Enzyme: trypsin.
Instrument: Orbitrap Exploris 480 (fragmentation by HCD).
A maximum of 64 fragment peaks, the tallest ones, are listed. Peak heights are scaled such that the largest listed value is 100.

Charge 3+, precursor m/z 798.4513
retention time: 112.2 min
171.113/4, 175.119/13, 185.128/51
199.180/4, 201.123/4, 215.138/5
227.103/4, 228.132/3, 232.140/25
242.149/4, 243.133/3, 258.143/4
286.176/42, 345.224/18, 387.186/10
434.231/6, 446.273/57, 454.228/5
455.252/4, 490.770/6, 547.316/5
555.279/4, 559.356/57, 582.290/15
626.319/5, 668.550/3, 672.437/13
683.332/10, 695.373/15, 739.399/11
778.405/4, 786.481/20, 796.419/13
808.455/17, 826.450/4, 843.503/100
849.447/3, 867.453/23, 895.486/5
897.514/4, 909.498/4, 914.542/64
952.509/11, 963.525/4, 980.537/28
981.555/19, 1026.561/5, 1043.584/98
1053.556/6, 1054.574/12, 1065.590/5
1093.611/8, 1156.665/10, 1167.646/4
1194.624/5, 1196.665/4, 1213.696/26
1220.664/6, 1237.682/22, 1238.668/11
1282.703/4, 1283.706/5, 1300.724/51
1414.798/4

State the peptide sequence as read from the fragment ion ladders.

For the precursor at m/z 798.4513 in charge state 3+, the neutral mass is 2392.332 Da.

Stepping through the y ions from the C-terminus, beginning from water plus a proton (19.018):
y1 175.119: +156.101 = R
y2 232.140: +57.021 = G
y3 345.224: +113.084 = L/I
y4 446.273: +101.049 = T
y5 559.356: +113.083 = L/I
y6 672.437: +113.081 = L/I
y7 786.481: +114.044 = N
y8 843.503: +57.022 = G
y9 914.542: +71.039 = A
y10 1043.584: +129.042 = E
y11 1156.665: +113.081 = L/I
y12 1213.696: +57.031 = G
y13 1300.724: +87.028 = S
Last y ion to whole peptide (MH+): 1092.62 = an unresolved gap

b series, reading in from the N-terminus, initial value a proton (1.007):
b2 185.128: +184.121 = a gap (could be A + L/I, in either order)
b3 286.176: +101.048 = T
b? 626.319: +340.143 = an unresolved gap
b? 739.399: +113.080 = L/I
b? 867.453: +128.054 = Q
b? 980.537: +113.084 = L/I
b? 1093.611: +113.074 = L/I
b? 1237.682: +144.071 = a gap (could be G + S, in either order)

What the steps support is <gap 184.121>T<gap 340.143>LQLLSGLEAGNLLTLGR; they leave the rest open. L = Leu or Ile.

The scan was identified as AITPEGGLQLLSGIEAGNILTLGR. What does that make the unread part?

184.121 = AI (calculated 184.121)
340.143 = PEGG (calculated 340.138)
Calculated mass 2392.333 Da; observed 2392.332 Da.

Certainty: 99%
Annotation: 171.113 is int. GL, 175.119 is y1, 185.128 is b2, 201.123 is int. LS, 215.138 is int. IT, 227.103 is int. PE, 228.132 is int. NI, 232.140 is y2, 242.149 is int. LQ, 243.133 is int. IE, 258.143 is int. LSG, 286.176 is b3, 345.224 is y3, 387.186 is int. SGIE, 446.273 is y4, 454.228 is int. PEGGL, 559.356 is y5, 582.290 is int. PEGGLQ, 626.319 is b7, 672.437 is y6, 739.399 is b8, 786.481 is y7, 843.503 is y8, 849.447 is b9-18, 867.453 is b9, 897.514 is y9-17, 914.542 is y9, 963.525 is b10-17, 980.537 is b10, 1026.561 is y10-17, 1043.584 is y10, 1093.611 is b11, 1156.665 is y11, 1196.665 is y12-17, 1213.696 is y12, 1220.664 is b13-17, 1237.682 is b13, 1282.703 is y13-18, 1283.706 is y13-17, 1300.724 is y13